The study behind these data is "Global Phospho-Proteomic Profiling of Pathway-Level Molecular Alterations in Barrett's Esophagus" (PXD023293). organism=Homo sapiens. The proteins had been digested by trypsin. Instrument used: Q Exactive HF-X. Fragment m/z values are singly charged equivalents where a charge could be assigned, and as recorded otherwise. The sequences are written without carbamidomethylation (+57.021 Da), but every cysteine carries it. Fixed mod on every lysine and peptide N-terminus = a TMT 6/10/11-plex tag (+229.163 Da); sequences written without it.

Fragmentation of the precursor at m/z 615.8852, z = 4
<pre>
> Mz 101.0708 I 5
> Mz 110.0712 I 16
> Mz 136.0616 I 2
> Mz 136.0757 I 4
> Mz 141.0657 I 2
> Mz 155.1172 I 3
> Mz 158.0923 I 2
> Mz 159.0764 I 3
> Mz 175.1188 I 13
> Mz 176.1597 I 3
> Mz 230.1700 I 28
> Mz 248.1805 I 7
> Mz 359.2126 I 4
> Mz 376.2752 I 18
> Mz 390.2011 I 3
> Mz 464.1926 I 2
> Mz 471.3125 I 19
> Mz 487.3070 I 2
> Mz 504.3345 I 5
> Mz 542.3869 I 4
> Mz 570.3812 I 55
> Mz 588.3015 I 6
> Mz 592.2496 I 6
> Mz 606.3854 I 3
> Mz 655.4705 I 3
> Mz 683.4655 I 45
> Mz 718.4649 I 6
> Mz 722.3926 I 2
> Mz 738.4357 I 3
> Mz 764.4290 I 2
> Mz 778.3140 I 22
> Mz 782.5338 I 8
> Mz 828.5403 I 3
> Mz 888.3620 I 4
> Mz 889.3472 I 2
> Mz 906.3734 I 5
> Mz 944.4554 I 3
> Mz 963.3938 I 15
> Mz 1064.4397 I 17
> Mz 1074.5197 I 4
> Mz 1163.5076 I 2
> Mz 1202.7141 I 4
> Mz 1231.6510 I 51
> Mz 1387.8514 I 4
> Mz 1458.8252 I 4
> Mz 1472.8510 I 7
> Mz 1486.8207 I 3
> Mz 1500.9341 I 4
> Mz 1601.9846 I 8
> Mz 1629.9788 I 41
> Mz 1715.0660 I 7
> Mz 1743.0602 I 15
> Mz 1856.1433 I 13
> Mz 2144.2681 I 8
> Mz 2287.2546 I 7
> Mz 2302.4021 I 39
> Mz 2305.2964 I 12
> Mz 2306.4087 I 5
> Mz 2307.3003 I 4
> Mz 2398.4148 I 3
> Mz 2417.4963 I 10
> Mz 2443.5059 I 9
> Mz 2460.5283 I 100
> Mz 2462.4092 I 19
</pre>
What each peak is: 376.28 = y1 +K | 504.33 = y2 +Q | 718.46 = y4 +LT | 1202.71 = y8 | 359.21 = b1 +E | 1387.85 = b6 | 1500.93 = b7 +I | 1629.98 = b8 +E | 1743.06 = b9 +I | 1856.14 = b10 +L | 487.31 = y2-NH3 | 1601.98 = a8 | 1715.07 = a9 | 2460.53 = precursor | 101.07 = imm Q | 230.17 = intact tag
Possible peptides: {"EGQKKEIEILTQK": 0.99}
Modifications: only the fixed ones
Precursor mass error: -0.7 ppm
Intensity explained: 36%
Backbone bonds with an ion: 9 of 12
From protein: Golgin subfamily A member 4 (GOLGA4, Q13439)
Protein positions: 918-930
Organism: Homo sapiens
Precursor neutral mass: 2459.512 Da